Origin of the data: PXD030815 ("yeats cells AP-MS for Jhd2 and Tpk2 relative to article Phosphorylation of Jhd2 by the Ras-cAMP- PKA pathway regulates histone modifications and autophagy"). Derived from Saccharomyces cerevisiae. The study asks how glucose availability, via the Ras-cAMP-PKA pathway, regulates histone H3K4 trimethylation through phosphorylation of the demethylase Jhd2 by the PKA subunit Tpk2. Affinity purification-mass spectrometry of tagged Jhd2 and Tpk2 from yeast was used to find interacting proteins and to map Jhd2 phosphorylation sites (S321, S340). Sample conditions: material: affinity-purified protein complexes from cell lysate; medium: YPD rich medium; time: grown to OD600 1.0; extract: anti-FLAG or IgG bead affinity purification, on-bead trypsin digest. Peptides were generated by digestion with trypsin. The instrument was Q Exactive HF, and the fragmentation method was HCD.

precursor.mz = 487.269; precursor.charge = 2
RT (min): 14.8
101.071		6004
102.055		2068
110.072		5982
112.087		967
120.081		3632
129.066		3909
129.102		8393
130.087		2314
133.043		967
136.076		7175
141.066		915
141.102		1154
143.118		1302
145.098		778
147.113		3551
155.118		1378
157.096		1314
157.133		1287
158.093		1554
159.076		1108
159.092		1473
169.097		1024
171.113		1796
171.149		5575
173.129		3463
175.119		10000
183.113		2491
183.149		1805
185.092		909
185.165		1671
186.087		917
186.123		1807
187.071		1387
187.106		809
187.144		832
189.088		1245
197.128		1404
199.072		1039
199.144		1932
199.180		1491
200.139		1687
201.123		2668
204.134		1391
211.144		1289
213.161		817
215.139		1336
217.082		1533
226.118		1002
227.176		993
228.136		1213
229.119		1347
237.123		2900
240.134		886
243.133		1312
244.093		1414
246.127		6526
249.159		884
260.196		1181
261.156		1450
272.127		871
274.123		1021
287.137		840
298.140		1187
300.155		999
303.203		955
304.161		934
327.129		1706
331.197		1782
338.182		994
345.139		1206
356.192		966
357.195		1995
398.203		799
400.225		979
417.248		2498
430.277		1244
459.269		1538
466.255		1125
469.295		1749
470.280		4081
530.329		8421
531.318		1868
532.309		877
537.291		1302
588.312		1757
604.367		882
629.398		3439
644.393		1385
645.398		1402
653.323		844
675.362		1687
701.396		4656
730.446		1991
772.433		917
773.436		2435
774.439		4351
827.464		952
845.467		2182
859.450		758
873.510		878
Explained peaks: y1 (175.12) | y2 (304.16) | y3 (417.25) | y4 (530.33) | y5 (629.40) | y6 (730.45) | y7 (845.47) | b2 (129.07) | b3 (244.09) | b4 (345.14) | y1-17 (158.09) | y2-17 (287.14) | y7-18 (827.46) | b4-18 (327.13) | a2 (101.07) | E immonium (102.06) | R-17 immonium (112.09)
Possible identities:
* GADTVILER (very strong)
Theoretical neutral mass: 972.5240 Da
Explained intensity: 25%
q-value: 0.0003
From protein: Phospholipid-transporting ATPase DRS2 (DRS2, P39524)
Residues: 722-730
Organism: Saccharomyces cerevisiae
Observed mass: 972.523 Da
Order taken from the database: G1-A2